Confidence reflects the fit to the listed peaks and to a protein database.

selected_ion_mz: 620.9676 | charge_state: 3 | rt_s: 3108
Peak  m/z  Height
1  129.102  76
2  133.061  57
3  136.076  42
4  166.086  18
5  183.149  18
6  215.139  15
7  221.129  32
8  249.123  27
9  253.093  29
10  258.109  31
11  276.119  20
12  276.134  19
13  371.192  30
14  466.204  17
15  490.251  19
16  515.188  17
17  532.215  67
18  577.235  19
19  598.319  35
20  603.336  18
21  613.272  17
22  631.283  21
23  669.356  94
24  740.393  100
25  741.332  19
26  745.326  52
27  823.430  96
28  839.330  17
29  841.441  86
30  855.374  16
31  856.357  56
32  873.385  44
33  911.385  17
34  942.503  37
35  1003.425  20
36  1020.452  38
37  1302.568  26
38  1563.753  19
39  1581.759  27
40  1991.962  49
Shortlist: {"SPKGLDAATFQNVHDFN": 0.99}
Molecular formula: C82H121N23O27
Mass error: +0.4 ppm
Intensity explained: 72%
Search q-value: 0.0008
Protein's organism: Homo sapiens
Residues whose order the peaks leave open: S1-D6, H14-D15
Marked peaks: 133.061 (y1) | 532.215 (y4) | 631.283 (y5) | 745.326 (y6) | 873.385 (y7) | 1020.452 (y8) | 598.319 (b6) | 669.356 (b7) | 740.393 (b8) | 841.441 (b9) | 1581.759 (b15) | 515.188 (y4-NH3) | 613.272 (y5-H2O) | 855.374 (y7-H2O) | 856.357 (y7-NH3) | 1003.425 (y8-NH3) | 823.430 (b9-H2O) | 1563.753 (b15-H2O) | 221.129 (internal-TF-CO) | 249.123 (internal-TF) | 253.093 (internal-HD) | 258.109 (internal-DAA) | 276.134 (internal-FQ) | 371.192 (internal-LDAA) | 466.204 (internal-NVHD)

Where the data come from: Species listed for the study: Homo sapiens and Human immunodeficiency virus 1. Conditions of this sample: strain: CD4.221-C*12:02; material: B lymphoblastoid cells; treatment: HIV-1 NL4-3 PolV472A infection; genotype: virus Pol V472A mutant; time: 3 days post infection; extract: HLA class I peptides (W6/32 immunoprecipitation); fraction: odd fraction pool. Undigested sample; no protease applied. What were the spectra measured on? Q Exactive HF.